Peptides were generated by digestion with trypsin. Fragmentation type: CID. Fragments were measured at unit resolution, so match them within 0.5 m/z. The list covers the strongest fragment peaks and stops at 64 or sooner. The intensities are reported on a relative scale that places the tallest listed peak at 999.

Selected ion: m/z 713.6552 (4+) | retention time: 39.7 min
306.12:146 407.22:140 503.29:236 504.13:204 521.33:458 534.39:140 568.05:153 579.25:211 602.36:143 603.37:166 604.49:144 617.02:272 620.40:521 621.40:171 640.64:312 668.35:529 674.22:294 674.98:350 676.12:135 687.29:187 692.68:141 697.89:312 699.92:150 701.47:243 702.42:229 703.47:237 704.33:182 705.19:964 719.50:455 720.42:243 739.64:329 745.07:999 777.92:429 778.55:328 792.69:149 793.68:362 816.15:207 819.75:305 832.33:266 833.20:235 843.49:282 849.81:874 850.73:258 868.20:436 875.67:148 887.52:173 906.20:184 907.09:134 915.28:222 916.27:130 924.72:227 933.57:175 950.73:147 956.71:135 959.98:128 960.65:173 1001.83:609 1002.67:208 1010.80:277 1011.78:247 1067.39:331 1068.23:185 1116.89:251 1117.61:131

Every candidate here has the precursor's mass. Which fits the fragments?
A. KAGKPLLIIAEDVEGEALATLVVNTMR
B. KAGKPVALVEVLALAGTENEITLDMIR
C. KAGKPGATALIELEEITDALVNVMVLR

KAGKPLLIIAEDVEGEALATLVVNTMR (A). Series b and y, matched ions: 26 for A, 5 for B and 6 for C.

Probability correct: 99%
Peak labels: 306.12 = y2, 407.22 = y3, 521.33 = y4, 568.05 = b11(2+), 602.36 = y5-H2O, 603.37 = y5-NH3, 620.40 = y5, 621.40 = y5 M+1, 640.64 = b19(3+), 674.98 = b13(2+), 701.47 = y6-H2O, 719.50 = y6, 720.42 = y6 M+1, 739.64 = b14(2+), 745.07 = b22(3+), 777.92 = b23(3+), 816.15 = b24(3+), 849.81 = b25(3+), 868.20 = b17(2+), 933.57 = y8, 959.98 = b19(2+) or y18(2+), 1001.83 = b20-H2O(2+), 1010.80 = b20(2+), 1067.39 = b21(2+), 1116.89 = b22(2+) or b11-H2O, 1117.61 = y10